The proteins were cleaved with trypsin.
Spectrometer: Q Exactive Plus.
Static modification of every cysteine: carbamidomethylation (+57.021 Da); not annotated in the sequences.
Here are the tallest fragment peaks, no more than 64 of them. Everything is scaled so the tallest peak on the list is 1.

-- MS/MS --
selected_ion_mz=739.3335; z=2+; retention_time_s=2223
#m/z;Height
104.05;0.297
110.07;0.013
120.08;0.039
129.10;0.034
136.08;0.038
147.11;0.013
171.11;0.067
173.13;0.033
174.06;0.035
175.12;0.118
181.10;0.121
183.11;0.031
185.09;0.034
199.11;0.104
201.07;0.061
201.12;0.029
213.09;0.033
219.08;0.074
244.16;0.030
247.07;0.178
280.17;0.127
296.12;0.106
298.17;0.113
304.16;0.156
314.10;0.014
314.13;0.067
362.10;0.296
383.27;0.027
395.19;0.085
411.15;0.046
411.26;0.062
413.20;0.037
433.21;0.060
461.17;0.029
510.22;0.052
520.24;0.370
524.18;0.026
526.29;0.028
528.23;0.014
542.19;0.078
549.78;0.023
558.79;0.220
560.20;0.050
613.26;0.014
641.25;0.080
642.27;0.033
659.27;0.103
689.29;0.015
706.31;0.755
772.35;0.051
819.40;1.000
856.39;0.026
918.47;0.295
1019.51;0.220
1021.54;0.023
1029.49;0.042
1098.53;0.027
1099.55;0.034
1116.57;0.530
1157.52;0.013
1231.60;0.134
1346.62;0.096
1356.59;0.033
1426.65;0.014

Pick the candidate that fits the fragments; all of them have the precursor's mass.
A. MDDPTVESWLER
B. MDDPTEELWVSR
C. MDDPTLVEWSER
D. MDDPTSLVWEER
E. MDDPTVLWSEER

It is E, MDDPTVLWSEER. Matched b and y ions: 13 for A, 10 for B, 13 for C, 12 for D and 17 for E.

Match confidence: 0.99
Labelled peaks: y1 175.12; y2 304.16; y3 433.21; y4 520.24; y5 706.31; y6 819.40; y7 918.47; y8 1019.51; y9 1116.57; y9++ 558.79; y10 1231.60; y11 1346.62; b2 247.07; b3 362.10; b5 560.20; b6 659.27; b7 772.35; y5-NH3 689.29; y9-H2O++ 549.78; b5-H2O 542.19; a2 219.08; PT-CO internal 171.11; TV-CO internal 173.13; PT-H2O internal 181.10; TV-H2O internal 183.11; DP-CO internal 185.09; PT internal 199.11; TV internal 201.12; DP internal 213.09; PTV-H2O internal 280.17; DPT-H2O internal 296.12; PTV internal 298.17; DPT internal 314.13; PTVL internal 411.26; DPTV internal 413.20; immonium M 104.05